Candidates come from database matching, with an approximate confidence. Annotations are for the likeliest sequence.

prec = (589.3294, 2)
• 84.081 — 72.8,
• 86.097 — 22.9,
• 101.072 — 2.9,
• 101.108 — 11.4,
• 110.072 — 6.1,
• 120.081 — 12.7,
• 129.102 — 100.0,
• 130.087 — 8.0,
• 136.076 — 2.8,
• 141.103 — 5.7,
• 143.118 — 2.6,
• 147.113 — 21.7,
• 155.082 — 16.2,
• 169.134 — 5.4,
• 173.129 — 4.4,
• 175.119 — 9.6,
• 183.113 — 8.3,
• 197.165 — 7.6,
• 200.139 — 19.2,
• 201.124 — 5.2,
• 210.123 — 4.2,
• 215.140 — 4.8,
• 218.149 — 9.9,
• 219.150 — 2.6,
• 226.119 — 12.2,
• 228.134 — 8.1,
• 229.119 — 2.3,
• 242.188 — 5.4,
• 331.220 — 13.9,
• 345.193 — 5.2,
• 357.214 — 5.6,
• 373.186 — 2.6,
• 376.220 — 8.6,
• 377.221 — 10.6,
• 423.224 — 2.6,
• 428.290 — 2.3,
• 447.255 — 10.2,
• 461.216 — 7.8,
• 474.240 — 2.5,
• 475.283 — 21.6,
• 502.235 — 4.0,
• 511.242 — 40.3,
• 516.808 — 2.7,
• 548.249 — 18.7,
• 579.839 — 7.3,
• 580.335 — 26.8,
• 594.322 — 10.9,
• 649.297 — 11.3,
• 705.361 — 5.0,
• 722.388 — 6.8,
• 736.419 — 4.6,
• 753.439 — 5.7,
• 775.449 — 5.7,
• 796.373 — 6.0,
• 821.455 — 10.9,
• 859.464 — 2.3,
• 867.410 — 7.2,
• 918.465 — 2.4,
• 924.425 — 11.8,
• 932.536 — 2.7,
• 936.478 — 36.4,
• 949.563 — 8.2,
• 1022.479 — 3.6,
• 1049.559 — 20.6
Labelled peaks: y1-H2O at 129.102; immonium K-NH3 at 84.081; y9 at 936.478; p-H2O++ at 580.335; immonium L/I at 86.097; y1 at 147.113; y10 at 1049.559; y2-H2O at 200.139; immonium F at 120.081; a1 at 101.108; y8 at 821.455; y6 at 594.322; y5 at 447.255; y2 at 218.149; y4 at 376.220; y1-NH3 at 130.087; y7 at 722.388; b3 at 357.214; b2 at 242.188; y2-NH3 at 201.124; y7-NH3 at 705.361; immonium Q at 101.072; y9-H2O at 918.465; b8 at 859.464
Top candidate: KLDVQFAGTAK
Assignment confidence: 90%
Modified residues: none
Formula: C53H88N14O16
Calculated mass: 1176.6503 Da
Mass error: -5.1 ppm
Protein: Filamin-C (FLNC, Q14315)
Position in protein: 901-911
Residues whose order the peaks leave open: none

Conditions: Sample source (organism): Homo sapiens. Peptides were fragmented with HCD.